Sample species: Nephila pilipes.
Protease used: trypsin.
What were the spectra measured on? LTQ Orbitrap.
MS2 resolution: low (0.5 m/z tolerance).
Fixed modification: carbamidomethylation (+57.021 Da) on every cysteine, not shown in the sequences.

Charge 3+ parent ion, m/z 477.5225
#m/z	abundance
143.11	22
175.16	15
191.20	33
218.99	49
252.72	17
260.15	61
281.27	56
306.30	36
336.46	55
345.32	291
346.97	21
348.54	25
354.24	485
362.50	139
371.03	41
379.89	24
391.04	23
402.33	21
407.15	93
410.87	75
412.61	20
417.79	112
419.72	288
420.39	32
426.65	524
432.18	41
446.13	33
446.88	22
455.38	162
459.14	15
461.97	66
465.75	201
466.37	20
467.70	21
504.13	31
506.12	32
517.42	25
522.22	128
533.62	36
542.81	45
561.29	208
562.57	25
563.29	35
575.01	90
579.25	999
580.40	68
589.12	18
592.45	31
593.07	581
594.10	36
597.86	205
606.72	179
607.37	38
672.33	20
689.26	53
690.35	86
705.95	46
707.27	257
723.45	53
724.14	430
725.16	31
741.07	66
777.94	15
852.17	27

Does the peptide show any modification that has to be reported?
No, none.

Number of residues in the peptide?
A total of 12 residues.

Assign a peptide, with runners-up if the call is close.
- SMQDMMQGDTMR, 0.99

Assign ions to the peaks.
- y(3), 407.15
- y(4), 522.22
- y(5), 579.25
- y(6), 707.27
- y(6)++, 354.24
- y(7)++, 419.72
- y(9)++, 542.81
- y(10)++, 606.72
- b(2), 218.99
- b(5), 593.07
- b(6), 724.14
- b(6)++, 362.50
- b(7), 852.17
- b(7)++, 426.65
- b(8)++, 455.38
- b(10)++, 563.29
- y(5)-H2O, 561.29
- y(6)-H2O, 689.26
- y(6)-H2O++, 345.32
- y(10)-H2O++, 597.86
- b(7)-H2O++, 417.79
- y(5) M+1, 580.40
- b(5) M+1, 594.10
- b(6) M+1, 725.16